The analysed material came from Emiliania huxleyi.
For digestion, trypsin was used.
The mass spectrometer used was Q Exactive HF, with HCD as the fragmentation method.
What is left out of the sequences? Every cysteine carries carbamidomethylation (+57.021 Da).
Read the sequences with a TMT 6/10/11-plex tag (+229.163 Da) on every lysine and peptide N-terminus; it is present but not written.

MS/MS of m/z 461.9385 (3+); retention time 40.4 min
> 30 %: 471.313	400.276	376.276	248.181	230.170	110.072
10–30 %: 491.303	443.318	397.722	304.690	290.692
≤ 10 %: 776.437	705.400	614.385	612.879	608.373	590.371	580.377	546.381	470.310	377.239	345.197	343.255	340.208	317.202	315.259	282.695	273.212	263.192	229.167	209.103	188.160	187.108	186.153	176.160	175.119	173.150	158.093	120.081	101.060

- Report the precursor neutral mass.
  Using (m/z − 1.00728) × 3, the mass is 1382.794 Da.

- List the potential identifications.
  IGAHADVDK - confident

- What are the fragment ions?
  y1 376.276, y2 491.303, y3 590.371, y4 705.400, y5 776.437, b1 343.255, b2 400.276, b3 471.313, b4 608.373, b4++ 304.690, b5++ 340.208, b6++ 397.722, a1 315.259, a3 443.318, a4 580.377, int. AH 209.103, immonium H 110.072, cleaved tag 230.170

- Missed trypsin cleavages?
  There are none.

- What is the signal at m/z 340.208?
  At m/z 340.208 the ion is b5++, which denotes the first 5 residues (IGAHA), charge 2+.

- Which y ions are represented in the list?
  y1, y2, y3, y4 and y5.

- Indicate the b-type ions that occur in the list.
  b1, b2, b3, b4, b5 and b6.